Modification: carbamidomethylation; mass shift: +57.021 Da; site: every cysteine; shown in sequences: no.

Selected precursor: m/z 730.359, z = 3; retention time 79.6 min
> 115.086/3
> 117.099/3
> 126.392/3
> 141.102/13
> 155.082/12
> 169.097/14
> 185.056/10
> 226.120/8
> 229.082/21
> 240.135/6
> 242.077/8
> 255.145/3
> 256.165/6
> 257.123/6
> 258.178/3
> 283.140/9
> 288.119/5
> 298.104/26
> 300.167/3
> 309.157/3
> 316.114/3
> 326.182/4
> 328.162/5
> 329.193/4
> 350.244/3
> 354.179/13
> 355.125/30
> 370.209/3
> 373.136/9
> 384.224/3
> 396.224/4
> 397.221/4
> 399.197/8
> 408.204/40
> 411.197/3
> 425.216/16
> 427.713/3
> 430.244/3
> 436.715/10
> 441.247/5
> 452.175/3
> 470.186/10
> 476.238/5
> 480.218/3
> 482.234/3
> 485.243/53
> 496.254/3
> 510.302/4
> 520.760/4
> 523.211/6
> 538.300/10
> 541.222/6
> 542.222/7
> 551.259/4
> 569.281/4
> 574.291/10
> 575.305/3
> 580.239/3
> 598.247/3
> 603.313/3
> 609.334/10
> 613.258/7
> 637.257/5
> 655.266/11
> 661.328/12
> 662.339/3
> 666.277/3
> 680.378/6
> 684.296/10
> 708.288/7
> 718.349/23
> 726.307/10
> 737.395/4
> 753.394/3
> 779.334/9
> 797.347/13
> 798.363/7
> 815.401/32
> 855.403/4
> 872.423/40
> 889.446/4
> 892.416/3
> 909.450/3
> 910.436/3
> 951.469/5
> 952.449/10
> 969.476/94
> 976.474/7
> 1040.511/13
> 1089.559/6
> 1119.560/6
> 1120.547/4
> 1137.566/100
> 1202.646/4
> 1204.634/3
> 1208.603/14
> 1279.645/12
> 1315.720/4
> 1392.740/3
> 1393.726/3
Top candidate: [Acetyl]-ADSGPAGGAALAAPAPGPGSGSTGPR (firm, 99%)
Theoretical neutral mass: 2188.0509 Da | Protein: Protein phosphatase 1 regulatory subunit 14B (Ppp1r14b, Q62084) | Position in protein: 2-27 | Taxon: Mus musculus | Stretches of unproven order: A1-D2, G21-S22, G24-R26
Ion assignments: y13 (1137.566); y11 (969.476); y11^2 (485.243); y9^2 (408.204); y10 (872.423); y9 (815.401); b4-H2O (355.125); b3-H2O (298.104); y8 (718.349); b2 (229.082); internal PAGGAA (425.216); y14 (1208.603); internal PA (169.097); b10 (797.347); y12 (1040.511); internal PAGGA (354.179); internal PA-CO (141.102); internal GP (155.082); y7 (661.328); y15 (1279.645); b8 (655.266); b5 (470.186); y11-NH3 (952.449); y6 (574.291); b9 (726.307); y10^2 (436.715); internal GPAG (283.140); b10-H2O (779.334); b4 (373.136); internal GPA (226.120); y9-H2O^2 (399.197); b9-H2O (708.288); b6-H2O (523.211); y13-H2O (1119.560); internal AAL (256.165); b6 (541.222); internal AAP (240.135); internal AGGA (257.123); b8-H2O (637.257); a3 (288.119); y11-H2O (951.469); y11-H2O^2 (476.238); y13^2 (569.281); y13-NH3 (1120.547); y10-NH3 (855.403); y12^2 (520.760); y3 (329.193); b3 (316.114); y4 (430.244); b5-H2O (452.175); y2-NH3 (255.145); b11 (910.436); b11-H2O (892.416); internal PGPG (309.157); b7 (598.247); b7-H2O (580.239); y10-H2O^2 (427.713)

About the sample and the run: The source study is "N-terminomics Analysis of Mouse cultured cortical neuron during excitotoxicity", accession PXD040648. The sample was prepared from Mus musculus. Sample conditions: strain: C57BL/6; material: primary cortical neurons (embryonic, 7 days in vitro); medium: neurobasal medium with B27; extract: N-terminal peptide enrichment (TAILS); fraction: fraction 1. The protease used was trypsin. For these measurements the instrument was LTQ Orbitrap and fragmentation was done by HCD.